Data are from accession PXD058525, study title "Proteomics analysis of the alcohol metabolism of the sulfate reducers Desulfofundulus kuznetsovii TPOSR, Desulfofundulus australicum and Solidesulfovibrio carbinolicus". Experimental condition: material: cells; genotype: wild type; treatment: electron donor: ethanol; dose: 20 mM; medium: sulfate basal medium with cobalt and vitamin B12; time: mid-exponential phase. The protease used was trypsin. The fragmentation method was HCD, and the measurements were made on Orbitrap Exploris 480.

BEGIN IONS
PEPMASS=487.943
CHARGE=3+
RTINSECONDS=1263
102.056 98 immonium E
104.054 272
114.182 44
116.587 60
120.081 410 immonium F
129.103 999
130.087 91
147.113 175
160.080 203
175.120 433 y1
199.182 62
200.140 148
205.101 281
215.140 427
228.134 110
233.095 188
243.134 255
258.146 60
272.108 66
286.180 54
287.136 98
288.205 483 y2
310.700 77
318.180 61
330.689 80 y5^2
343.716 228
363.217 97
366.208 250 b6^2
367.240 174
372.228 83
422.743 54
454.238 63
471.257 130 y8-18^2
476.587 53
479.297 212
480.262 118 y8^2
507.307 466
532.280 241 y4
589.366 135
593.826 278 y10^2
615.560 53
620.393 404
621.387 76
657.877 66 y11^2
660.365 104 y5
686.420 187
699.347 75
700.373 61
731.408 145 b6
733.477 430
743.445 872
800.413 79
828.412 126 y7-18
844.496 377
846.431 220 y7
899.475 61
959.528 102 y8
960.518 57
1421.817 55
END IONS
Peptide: FKNLLDAKEDLR, firm, 99%
Mods: none | Matched intensity: 29% | Bond coverage: 9 of 11 | Precursor neutral mass: 1460.807 Da | Order not fixed by the main ion series: N3-L4, E9-D10